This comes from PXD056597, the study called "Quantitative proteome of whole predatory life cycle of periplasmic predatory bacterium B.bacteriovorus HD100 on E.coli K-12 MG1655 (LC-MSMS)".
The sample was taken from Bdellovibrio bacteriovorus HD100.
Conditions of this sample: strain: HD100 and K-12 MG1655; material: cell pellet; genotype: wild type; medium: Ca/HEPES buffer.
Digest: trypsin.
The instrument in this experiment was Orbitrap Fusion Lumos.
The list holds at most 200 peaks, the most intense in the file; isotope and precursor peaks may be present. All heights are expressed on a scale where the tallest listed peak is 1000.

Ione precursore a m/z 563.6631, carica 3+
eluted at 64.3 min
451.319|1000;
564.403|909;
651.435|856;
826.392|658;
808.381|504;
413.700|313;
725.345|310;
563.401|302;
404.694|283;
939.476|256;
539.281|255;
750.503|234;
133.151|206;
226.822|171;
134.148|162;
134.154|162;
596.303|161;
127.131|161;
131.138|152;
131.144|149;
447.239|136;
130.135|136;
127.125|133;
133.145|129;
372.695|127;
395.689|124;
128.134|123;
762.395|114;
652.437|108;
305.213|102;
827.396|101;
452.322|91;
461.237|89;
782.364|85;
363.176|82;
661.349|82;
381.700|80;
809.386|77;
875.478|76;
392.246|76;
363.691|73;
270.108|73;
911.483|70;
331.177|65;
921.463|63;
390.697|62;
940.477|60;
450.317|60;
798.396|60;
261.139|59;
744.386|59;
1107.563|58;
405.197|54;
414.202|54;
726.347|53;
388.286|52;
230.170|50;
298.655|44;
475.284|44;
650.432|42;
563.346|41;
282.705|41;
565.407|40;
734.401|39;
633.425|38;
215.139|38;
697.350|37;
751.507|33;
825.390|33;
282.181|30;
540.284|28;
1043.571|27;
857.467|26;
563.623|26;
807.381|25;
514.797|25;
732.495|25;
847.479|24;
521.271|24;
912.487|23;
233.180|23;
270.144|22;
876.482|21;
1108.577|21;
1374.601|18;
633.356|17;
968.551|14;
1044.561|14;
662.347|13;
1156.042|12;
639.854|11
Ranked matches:
  (tmtpro)-SM(ox)GETLVSLK(tmtpro)	high
Mods: a TMTpro tag on the N-terminus, oxidation on M2 and a TMTpro tag on K10
Molecular formula: C61[13C]14H131N13[15N]4O23S
Calculated mass: 1687.9676 Da
Explained intensity: 65%
Backbone bonds with an ion: 9 of 9
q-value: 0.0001
From protein: Putative septation protein SpoVG (spoVG, Q6MJH6)
Position in protein: 85-94
Residues the ladder does not order: none
Assigned peaks: 451.319 [y1]; 651.435 [y3]; 826.392 [b5]; 808.381 [b5-H2O]; 725.345 [b4]; 939.476 [b6]; 539.281 [b2]; 750.503 [y4]; 133.151 [reporter ion]; 134.148 [reporter ion]; 134.154 [reporter ion]; 596.303 [b3]; 127.131 [reporter ion]; 131.138 [reporter ion]; 131.144 [reporter ion]; 130.135 [reporter ion]; 127.125 [reporter ion]; 133.145 [reporter ion]; 128.134 [reporter ion]; 762.395 [b5-CH4SO]; 652.437 [y3 M+1]; 305.213 [tag ion]; 827.396 [b5 M+1]; 452.322 [y1 M+1]; 661.349 [b4-CH4SO]; 809.386 [b5-H2O M+1]; 875.478 [b6-CH4SO]; 392.246 [b1]; 911.483 [a6]; 921.463 [b6-H2O]; 940.477 [b6 M+1]; 798.396 [a5]; 1107.563 [b8-H2O]; 726.347 [b4 M+1]; 475.284 [b2-CH4SO]; 282.705 [y2²⁺]; 633.425 [y3-H2O]; 215.139 [int. TL]; 697.350 [a4]; 751.507 [y4 M+1]; 540.284 [b2 M+1]; 732.495 [y4-H2O]; 521.271 [b2-H2O]; 912.487 [a6 M+1]; 876.482 [b6-CH4SO M+1]; 662.347 [b4-CH4SO M+1]